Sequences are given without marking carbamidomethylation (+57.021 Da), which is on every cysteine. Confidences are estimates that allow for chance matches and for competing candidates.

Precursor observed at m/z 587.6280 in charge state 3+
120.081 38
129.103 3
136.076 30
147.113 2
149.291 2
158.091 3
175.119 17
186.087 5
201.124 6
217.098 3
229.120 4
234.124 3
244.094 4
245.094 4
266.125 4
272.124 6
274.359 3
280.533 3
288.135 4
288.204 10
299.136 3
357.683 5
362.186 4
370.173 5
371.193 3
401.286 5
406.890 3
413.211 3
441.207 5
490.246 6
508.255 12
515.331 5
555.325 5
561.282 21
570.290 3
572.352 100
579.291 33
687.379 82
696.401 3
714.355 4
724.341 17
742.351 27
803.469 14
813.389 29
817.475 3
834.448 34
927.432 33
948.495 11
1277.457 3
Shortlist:
  EIHQAYANFDGNLLR (99%)
Molecular formula: C78H117N23O24 | Matched intensity: 84% | Cleavages seen: 11 of 14 | From protein: LARGE xylosyl- and glucuronyltransferase 2-like (LOC113500366, A0A7E5W9R6) | Neutral mass: 1759.862 Da
Assignments: 572.352 y5, 687.379 y6, 120.081 immonium F, 834.448 y7, 579.291 b5, 927.432 b8, 136.076 immonium Y, 813.389 b7, 742.351 b6, 561.282 b5-H2O, 724.341 b6-H2O, 175.119 y1, 508.255 b4, 948.495 y8, 288.204 y2, 490.246 b4-H2O, 401.286 y3, 515.331 y4, 555.325 y5-NH3, 186.087 internal AN, 362.186 b3-H2O, 266.125 internal HQ, 714.355 a6, 158.091 y1-NH3

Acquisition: Organisms in this study: Spodoptera frugiperda and Trichoplusia ni. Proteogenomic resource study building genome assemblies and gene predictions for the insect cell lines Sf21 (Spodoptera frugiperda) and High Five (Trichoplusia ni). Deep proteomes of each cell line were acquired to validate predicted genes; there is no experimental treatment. The digestion used trypsin. Processing: isotope clusters collapsed and converted to charge 1; other peaks left as measured.